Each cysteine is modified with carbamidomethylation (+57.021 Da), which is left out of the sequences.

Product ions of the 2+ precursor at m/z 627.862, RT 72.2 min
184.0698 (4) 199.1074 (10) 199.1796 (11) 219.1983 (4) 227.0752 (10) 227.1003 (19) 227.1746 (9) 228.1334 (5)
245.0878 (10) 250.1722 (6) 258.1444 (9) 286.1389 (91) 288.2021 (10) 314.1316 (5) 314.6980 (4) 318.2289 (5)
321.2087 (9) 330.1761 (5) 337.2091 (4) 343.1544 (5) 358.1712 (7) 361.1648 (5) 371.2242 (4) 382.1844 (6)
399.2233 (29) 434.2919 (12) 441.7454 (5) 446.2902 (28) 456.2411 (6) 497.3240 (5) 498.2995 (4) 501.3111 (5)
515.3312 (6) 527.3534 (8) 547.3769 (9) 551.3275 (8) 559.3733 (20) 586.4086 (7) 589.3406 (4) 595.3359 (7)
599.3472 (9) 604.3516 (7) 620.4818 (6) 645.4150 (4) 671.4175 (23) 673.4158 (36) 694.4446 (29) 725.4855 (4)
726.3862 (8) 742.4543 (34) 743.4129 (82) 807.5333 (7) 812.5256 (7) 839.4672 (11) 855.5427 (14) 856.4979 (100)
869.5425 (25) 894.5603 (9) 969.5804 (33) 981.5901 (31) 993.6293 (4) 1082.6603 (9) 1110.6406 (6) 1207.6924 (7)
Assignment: [+43.0058]-ELLLNNNLLR (confidence 99%)
Share of listed intensity explained: 45%
Backbone bonds with an ion: 6 of 9
From protein: CCR4-NOT transcription complex subunit 6-like (CNOT6L, Q96LI5)
Location: 106-115
Order not fixed by the main ion series: N7-L8, L9-R10
Ions assigned:
288.2021	y2 +LR
515.3312	y4 +NL
743.4129	y6 +NN
856.4979	y7 +L
969.5804	y8 +L
1082.6603	y9 +L
286.1389	b2 +[+43.0058]-EL
399.2233	b3 +L
498.2995	y4-NH3
726.3862	y6-NH3
839.4672	y7-NH3
258.1444	a2
371.2242	a3
199.1796	int(LL-CO)
227.1746	int(LL)
228.1334	int(LN)

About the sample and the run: organism=Homo sapiens. Experimental condition: strain: BT-474; material: cultured breast cancer cells; extract: full proteome, hydrophilic strong anion exchange fractionation; fraction: 5. The protease here was trypsin. Precursors were fragmented using HCD.